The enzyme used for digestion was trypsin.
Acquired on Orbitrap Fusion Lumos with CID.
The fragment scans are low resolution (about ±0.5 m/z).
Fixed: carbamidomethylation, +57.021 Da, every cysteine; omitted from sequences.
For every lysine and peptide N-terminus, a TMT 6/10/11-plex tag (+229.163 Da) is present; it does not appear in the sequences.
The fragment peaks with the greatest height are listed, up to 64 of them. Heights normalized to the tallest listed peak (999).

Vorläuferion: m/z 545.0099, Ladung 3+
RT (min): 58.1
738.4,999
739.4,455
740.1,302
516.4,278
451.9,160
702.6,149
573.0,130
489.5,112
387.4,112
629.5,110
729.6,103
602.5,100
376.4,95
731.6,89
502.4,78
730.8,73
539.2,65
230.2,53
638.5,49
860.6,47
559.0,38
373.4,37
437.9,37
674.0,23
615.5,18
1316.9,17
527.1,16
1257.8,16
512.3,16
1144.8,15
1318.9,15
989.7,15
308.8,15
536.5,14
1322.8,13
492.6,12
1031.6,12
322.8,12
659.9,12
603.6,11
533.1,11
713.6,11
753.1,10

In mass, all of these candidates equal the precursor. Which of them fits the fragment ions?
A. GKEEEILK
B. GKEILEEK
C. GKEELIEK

Final answer: A, GKEEEILK.

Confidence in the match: 0.99
Explained peaks:
* 376.4 = y1
* 489.5 = y2
* 602.5 = y3
* 731.6 = y4
* 860.6 = y5
* 989.7 = y6
* 674.0 = y7++
* 387.4 = b3++
* 451.9 = b4++
* 516.4 = b5++
* 1144.8 = b6
* 573.0 = b6++
* 1257.8 = b7
* 629.5 = b7++
* 539.2 = p-H2O+++
* 603.6 = y3 13C